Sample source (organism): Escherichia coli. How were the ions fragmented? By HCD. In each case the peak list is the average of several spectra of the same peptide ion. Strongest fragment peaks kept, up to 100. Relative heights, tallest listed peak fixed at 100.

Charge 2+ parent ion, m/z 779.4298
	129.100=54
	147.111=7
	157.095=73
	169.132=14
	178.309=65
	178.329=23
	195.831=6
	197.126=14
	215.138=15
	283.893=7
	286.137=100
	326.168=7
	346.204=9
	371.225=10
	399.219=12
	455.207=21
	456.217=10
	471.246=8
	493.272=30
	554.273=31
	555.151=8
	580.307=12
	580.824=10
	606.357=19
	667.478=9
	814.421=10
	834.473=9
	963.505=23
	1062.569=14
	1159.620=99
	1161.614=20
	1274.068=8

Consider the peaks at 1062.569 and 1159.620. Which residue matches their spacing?
The observed gap, 97.051, agrees with the residue mass of proline (P), 97.053.

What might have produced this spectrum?
GVEIPVEEVIFAQK
Reliability: very high
Close rivals: nothing close

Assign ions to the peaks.
129.10: a2+; 147.11: y1+; 157.10: b2+; 169.13: PV-CO internal; 197.13: PV internal; 286.14: b3+; 326.17: PVE internal; 346.20: y3+; 371.23: a4+; 399.22: b4+; 455.21: PVEE internal; 456.22: PVEE internal isotope; 471.25: EEVI internal; 493.27: y4+; 554.27: PVEEV internal; 606.36: y5+; 963.51: y8+; 1062.57: y9+; 1159.62: y10+

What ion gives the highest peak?
m/z 286.137 is identified as b3+, representing the first 3 residues (GVE), charge 1+.

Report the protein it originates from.
Pyruvate kinase I (pykF, P0AD61), residues 248 to 261.

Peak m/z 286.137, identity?
m/z 286.137 corresponds to b3+, i.e. the first 3 residues (GVE), charge 1+.